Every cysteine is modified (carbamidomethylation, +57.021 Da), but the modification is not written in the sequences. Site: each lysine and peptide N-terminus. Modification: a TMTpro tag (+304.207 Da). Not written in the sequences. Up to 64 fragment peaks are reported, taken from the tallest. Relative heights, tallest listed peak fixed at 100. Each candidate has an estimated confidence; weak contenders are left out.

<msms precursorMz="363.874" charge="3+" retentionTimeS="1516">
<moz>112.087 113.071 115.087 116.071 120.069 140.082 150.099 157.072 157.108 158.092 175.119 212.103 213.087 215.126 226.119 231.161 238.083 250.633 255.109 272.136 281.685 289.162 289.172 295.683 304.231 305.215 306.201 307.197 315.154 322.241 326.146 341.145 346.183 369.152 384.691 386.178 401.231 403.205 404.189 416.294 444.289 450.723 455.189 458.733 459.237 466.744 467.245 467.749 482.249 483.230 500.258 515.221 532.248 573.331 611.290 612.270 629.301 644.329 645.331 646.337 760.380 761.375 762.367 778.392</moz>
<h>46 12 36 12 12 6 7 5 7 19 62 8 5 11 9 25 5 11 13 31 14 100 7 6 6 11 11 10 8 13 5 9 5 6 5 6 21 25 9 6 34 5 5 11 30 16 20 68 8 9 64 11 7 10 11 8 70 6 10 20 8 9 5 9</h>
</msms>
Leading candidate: REPGGNR, probability 99%
Calculated monoisotopic mass: 1088.6011 Da; Share of listed intensity explained: 53%; Cleavages seen: 6 of 6; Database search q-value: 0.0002; Order not fixed by the main ion series: none
Identified fragments:
imm R-NH3 112.087
y1-H2O 157.108
y1-NH3 158.092
y1 175.119
int PGG 212.103
b1 2+ 231.161
y5 2+ 250.633
y2-NH3 272.136
y2 289.162
b2 2+ 295.683
tag ion 305.215
y6 2+ 315.154
int PGGN 326.146
int EPGG 341.145
y3 346.183
y4-NH3 386.178
b5 2+ 401.231
y4 403.205
y5-NH3 483.230
y5 500.258
b2-NH3 573.331
y6-H2O 611.290
y6-NH3 612.270
y6 629.301

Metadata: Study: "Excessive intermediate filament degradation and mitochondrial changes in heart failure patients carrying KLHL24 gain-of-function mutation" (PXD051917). Organism(s): Homo sapiens. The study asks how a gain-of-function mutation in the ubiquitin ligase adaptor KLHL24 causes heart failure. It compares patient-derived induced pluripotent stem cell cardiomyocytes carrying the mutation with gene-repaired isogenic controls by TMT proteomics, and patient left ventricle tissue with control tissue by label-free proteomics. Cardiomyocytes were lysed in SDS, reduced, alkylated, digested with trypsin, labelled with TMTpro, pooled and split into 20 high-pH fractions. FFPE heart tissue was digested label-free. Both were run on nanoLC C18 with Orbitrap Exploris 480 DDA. Cleaved with trypsin. Instrument = Orbitrap Exploris 480; fragmentation = HCD.